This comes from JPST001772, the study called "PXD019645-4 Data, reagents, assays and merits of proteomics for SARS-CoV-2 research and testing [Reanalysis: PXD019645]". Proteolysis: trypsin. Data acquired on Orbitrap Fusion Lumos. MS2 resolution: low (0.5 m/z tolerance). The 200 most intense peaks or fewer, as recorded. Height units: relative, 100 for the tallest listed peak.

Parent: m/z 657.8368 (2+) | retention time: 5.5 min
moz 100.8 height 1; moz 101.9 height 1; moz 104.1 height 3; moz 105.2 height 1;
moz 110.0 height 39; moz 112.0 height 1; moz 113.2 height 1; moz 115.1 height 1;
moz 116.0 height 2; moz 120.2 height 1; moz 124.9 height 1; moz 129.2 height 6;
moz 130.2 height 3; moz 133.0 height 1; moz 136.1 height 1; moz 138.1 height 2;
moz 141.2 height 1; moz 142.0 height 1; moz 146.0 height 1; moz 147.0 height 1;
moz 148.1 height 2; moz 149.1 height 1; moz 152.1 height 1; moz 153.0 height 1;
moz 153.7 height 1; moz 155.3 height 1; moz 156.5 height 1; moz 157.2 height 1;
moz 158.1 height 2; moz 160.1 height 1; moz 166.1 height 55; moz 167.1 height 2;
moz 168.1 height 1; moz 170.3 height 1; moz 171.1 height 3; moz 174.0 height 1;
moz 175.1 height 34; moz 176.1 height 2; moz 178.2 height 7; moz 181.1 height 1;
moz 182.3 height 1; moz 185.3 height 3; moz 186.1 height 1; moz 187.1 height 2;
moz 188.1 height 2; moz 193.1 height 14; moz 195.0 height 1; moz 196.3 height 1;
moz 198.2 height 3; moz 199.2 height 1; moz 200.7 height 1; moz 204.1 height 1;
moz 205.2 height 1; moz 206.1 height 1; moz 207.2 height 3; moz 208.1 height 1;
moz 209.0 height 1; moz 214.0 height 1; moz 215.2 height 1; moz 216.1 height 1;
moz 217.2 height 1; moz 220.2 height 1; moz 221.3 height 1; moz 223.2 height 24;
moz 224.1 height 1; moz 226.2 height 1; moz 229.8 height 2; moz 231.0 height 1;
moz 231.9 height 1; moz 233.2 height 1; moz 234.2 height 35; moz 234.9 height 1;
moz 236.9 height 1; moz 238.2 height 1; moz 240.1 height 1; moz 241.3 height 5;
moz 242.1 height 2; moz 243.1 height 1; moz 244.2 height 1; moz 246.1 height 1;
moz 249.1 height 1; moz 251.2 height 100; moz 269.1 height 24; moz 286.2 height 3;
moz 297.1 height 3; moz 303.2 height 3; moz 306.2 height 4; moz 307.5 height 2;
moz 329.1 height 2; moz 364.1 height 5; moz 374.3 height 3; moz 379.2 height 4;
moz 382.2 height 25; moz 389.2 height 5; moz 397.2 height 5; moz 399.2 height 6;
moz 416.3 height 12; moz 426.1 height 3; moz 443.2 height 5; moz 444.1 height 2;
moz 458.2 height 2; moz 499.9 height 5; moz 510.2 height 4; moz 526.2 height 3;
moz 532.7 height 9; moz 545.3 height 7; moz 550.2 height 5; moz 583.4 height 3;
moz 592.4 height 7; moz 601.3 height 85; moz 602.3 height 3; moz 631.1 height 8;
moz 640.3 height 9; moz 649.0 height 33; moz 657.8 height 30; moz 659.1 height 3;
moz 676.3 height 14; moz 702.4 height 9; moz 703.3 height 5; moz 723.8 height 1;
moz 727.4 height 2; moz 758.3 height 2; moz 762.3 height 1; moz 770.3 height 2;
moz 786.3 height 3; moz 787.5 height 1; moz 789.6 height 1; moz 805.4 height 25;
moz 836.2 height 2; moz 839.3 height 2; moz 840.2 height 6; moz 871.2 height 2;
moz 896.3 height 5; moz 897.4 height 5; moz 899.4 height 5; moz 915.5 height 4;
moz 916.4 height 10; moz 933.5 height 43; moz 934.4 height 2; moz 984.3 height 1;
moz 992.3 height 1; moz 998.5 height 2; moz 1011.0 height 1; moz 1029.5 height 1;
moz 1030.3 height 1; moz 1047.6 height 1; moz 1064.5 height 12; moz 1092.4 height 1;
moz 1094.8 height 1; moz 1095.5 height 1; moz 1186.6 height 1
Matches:
* IHMQEMELKR (0.99)
Modifications: none | Theoretical neutral mass: 1313.6584 Da | Precursor error: +0.5 ppm | Matched intensity: 57% | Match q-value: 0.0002 | Observed mass: 1313.659 Da
Fragment ions:
104.1 → immonium M
110.0 → immonium H
175.1 → y1
223.2 → a2
251.2 → b2
286.2 → y2-NH3
303.2 → y2
364.1 → b3-H2O
382.2 → b3
399.2 → y3-NH3
416.3 → y3
510.2 → b4
532.7 → y8 2+
545.3 → y4
601.3 → y9 2+
649.0 → precursor-H2O 2+
676.3 → y5
805.4 → y6
899.4 → b7
915.5 → y7-H2O
916.4 → y7-NH3
933.5 → y7
934.4 → y7 isotope
1064.5 → y8